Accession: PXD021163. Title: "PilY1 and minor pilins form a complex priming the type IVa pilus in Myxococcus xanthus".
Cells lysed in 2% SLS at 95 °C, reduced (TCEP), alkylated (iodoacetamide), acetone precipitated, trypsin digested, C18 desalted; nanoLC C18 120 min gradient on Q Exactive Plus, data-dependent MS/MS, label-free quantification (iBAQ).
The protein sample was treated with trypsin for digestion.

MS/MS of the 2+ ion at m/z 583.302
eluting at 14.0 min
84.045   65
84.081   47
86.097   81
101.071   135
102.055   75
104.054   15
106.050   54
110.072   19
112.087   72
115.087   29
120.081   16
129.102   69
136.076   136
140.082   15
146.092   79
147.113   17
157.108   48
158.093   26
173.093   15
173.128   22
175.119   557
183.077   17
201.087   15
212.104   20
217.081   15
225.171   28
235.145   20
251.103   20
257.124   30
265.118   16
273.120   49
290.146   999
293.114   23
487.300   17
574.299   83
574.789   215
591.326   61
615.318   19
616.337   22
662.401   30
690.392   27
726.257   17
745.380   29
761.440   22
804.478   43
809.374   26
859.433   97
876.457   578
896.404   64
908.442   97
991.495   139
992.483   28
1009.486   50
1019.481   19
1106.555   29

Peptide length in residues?
Length: 10 residues.

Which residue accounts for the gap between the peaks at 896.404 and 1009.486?
Gap of 113.082 observed, consistent with residue mass 113.084 for leucine or isoleucine (L/I).

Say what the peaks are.
* 175.119 = y(1) +R
* 290.146 = y(2) +D
* 809.374 = y(7)
* 896.404 = y(8) +S
* 1009.486 = y(9) +L
* 591.326 = b(5)
* 690.392 = b(6) +V
* 761.440 = b(7) +A
* 876.457 = b(8) +D
* 991.495 = b(9) +D
* 157.108 = y(1)-H2O
* 158.093 = y(1)-NH3
* 273.120 = y(2)-NH3
* 992.483 = y(9)-NH3
* 859.433 = b(8)-NH3
* 662.401 = a(6)
* 574.299 = precursor-H2O++
* 574.789 = precursor-NH3++
* 251.103 = int(SY)
* 86.097 = immonium L/I
* 112.087 = immonium R-NH3
* 136.076 = immonium Y

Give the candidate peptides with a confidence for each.
  RLSYAVADDR | very high

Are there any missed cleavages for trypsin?
1, namely after R1.

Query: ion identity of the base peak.
The peak at m/z 290.146 comes from y(2), that is, the last 2 residues (DR), charge 1+.